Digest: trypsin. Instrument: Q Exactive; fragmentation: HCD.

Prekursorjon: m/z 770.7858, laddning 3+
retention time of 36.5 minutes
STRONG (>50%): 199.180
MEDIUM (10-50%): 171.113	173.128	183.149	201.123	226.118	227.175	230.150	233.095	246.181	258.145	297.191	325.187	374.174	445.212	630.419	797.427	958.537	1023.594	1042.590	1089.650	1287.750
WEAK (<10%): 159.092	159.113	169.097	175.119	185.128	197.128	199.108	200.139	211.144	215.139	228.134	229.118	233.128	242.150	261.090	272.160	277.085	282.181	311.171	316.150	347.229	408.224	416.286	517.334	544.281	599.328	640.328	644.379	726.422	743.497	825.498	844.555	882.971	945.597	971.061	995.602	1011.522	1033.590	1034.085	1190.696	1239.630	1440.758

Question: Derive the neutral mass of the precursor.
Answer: That works out to 2309.336 Da: (m/z − 1.00728) × 3.

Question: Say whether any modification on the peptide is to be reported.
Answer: None to report.

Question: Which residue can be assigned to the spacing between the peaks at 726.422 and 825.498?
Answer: The gap equals 99.076 and corresponds to valine (V), which has a residue mass of 99.068.

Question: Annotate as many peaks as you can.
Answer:
m/z 246.181: y2 +VK
m/z 173.128: y3 2+ +V
m/z 416.286: y4 +A
m/z 517.334: y5 +T
m/z 630.419: y6 +L
m/z 743.497: y7 +I
m/z 844.555: y8 +T
m/z 945.597: y9 +T
m/z 1089.650: y11 +GS
m/z 1190.696: y12 +T
m/z 1287.750: y13 +P
m/z 644.379: y13 2+
m/z 1042.590: y21 2+
m/z 227.175: b2 +LI
m/z 726.422: b7
m/z 825.498: b8 +V
m/z 1023.594: b10 +PT
m/z 1033.590: y21-H2O 2+
m/z 1034.085: y21-NH3 2+
m/z 199.180: a2
m/z 995.602: a10
m/z 171.113: internal-IG
m/z 197.128: internal-VP
m/z 199.108: internal-PT
m/z 215.139: internal-TI
m/z 258.145: internal-IGS
m/z 272.160: internal-TAV

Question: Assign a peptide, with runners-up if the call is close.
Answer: {"LIGSAQRVPTPTGSTTILTAVVK": "99%"}

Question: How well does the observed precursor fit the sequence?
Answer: The deviation from the calculated m/z of 770.7846 is +1.6 ppm.

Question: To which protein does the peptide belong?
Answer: Glyceraldehyde-3-phosphate dehydrogenase (gap, C7GDN3), residues 230 to 252.

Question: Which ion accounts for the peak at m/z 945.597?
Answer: m/z 945.597 represents y9, namely the last 9 residues (TTILTAVVK), charge 1+.

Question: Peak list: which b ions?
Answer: b2, b7, b8 and b10.